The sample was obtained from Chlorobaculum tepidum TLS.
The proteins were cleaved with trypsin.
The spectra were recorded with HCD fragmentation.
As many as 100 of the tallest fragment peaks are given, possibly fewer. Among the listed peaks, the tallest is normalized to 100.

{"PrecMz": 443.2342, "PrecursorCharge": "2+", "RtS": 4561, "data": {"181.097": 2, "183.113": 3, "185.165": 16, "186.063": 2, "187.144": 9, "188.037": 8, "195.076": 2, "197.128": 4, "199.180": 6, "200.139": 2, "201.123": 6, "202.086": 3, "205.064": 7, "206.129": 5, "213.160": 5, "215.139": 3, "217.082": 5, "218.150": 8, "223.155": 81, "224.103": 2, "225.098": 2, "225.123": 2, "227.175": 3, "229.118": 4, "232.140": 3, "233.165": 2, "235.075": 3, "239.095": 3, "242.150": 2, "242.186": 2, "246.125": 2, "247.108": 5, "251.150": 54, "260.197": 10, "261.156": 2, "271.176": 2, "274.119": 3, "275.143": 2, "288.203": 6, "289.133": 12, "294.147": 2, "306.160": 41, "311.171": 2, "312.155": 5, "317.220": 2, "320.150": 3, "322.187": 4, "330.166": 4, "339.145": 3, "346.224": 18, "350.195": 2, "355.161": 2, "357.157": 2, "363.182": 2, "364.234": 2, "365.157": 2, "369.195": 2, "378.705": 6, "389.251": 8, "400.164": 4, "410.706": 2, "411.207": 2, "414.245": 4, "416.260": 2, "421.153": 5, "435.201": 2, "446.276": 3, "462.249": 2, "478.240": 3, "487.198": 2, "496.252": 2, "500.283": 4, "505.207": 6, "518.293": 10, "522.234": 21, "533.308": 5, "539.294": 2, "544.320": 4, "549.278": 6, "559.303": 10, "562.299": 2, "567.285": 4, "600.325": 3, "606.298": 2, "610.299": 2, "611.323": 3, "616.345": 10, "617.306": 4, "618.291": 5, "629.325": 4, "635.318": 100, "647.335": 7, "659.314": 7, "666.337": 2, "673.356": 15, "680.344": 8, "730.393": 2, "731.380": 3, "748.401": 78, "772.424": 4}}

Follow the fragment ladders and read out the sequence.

Precursor record: m/z 443.2342 | charge 2+ | neutral mass 884.454 Da.

y series | from C-terminus | start H2O + H+ (19.018):
y2 306.160: +287.142 = a gap that may be M + R, or T + W (this step gives no order)
y3 435.201: +129.041 = E
y4 522.234: +87.033 = S
y5 635.318: +113.084 = L/I
y6 748.401: +113.083 = L/I
Between the last y ion and the whole peptide (MH+): 137.06 = H

The b series goes from the N-terminus, and its starting value is a proton (1.007):
b2 251.150: +250.143 = a gap that may be H + L/I (this step gives no order)
b3 364.234: +113.084 = L/I

These steps get as far as HLLSE(287.142 Da), leaving the gaps open. L = Leu or Ile.

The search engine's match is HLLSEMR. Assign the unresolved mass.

The gap of 287.142 is MR, calculated 287.142.
Total: 884.454 Da calculated, 884.454 Da from the precursor.

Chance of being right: 99%
Fragment matches: 635.318 y5; 223.155 a2; 748.401 y6; 251.150 b2; 306.160 y2; 522.234 y4; 346.224 b3-H2O; 289.133 y2-NH3; 199.180 int LL-CO; 201.123 int LS; 505.207 y4-NH3; 217.082 int SE; 312.155 int LSE-H2O; 618.291 y5-NH3; 617.306 y5-H2O; 330.166 int LSE; 227.175 int LL; 183.113 int LS-H2O; 731.380 y6-NH3; 730.393 y6-H2O; 364.234 b3; 562.299 b5-H2O; 435.201 y3
Probable co-eluting peptide: ALHSGTLEETIR (3+, m/z 442.90): 288.203 y2; 322.187 b3; 389.251 y3; 518.293 y4; 567.285 b6; 647.335 y5